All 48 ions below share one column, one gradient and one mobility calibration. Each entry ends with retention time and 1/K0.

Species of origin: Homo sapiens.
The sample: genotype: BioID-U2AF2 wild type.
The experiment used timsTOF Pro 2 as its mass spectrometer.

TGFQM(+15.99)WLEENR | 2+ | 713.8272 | 67.2 min | 1.004
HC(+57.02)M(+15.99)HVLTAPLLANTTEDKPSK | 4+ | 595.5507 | 45.9 min | 0.957
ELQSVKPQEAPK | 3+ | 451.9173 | 30.3 min | 0.838
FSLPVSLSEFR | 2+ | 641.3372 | 87.9 min | 0.946
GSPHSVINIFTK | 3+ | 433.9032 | 57.8 min | 0.755
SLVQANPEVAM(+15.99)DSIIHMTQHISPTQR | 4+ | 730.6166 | 75.1 min | 0.986
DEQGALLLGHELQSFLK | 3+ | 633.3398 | 94.4 min | 0.885
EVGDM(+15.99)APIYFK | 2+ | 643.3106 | 60.1 min | 0.964
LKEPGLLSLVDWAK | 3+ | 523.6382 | 87.8 min | 0.830
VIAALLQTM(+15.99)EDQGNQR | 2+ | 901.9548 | 59.7 min | 1.163
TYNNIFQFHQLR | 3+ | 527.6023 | 64.8 min | 0.845
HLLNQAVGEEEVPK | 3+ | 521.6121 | 48.8 min | 0.879
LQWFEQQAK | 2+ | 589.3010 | 57.2 min | 0.934
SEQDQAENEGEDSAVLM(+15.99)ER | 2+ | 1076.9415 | 46.3 min | 1.169
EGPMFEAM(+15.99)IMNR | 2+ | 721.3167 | 65.5 min | 1.005
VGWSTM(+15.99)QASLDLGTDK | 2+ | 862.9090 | 65.4 min | 1.099
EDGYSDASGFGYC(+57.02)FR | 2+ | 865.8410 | 66.1 min | 1.068
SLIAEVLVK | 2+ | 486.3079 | 71.1 min | 0.865
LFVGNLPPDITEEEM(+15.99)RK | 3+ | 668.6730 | 68.9 min | 0.897
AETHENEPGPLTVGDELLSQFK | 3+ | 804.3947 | 90.3 min | 0.947
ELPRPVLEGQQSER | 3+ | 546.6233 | 45.8 min | 0.838
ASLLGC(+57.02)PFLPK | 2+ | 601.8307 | 72.9 min | 0.913
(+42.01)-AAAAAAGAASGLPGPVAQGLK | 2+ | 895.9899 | 80.3 min | 1.241
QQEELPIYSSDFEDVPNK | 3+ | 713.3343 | 74.0 min | 0.978
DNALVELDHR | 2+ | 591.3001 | 48.5 min | 0.945
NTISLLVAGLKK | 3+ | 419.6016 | 67.5 min | 0.785
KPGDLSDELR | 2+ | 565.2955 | 39.6 min | 0.927
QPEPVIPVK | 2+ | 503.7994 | 49.7 min | 0.882
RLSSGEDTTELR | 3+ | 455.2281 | 29.6 min | 0.813
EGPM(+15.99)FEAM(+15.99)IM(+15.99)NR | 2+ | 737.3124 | 51.3 min | 1.008
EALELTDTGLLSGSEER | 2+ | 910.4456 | 75.1 min | 1.120
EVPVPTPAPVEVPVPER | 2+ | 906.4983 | 76.0 min | 1.115
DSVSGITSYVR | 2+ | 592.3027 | 58.9 min | 0.923
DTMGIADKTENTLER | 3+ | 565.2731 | 53.1 min | 0.839
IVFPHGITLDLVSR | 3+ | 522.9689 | 81.6 min | 0.815
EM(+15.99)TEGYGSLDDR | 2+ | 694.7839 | 38.6 min | 0.980
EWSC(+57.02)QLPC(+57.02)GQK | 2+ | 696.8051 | 47.7 min | 0.992
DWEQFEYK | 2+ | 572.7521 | 61.7 min | 0.913
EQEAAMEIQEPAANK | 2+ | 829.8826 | 47.0 min | 1.065
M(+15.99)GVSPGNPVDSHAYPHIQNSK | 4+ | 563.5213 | 44.6 min | 0.932
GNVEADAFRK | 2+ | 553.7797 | 31.7 min | 0.919
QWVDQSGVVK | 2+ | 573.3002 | 47.2 min | 0.928
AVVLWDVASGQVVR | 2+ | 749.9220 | 79.1 min | 1.028
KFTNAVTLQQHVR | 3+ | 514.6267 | 36.2 min | 0.871
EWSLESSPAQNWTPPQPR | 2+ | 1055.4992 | 74.8 min | 1.184
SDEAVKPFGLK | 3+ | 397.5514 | 46.1 min | 0.800
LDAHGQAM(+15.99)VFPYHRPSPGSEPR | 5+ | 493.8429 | 42.3 min | 0.863
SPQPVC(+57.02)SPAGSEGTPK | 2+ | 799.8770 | 34.7 min | 1.034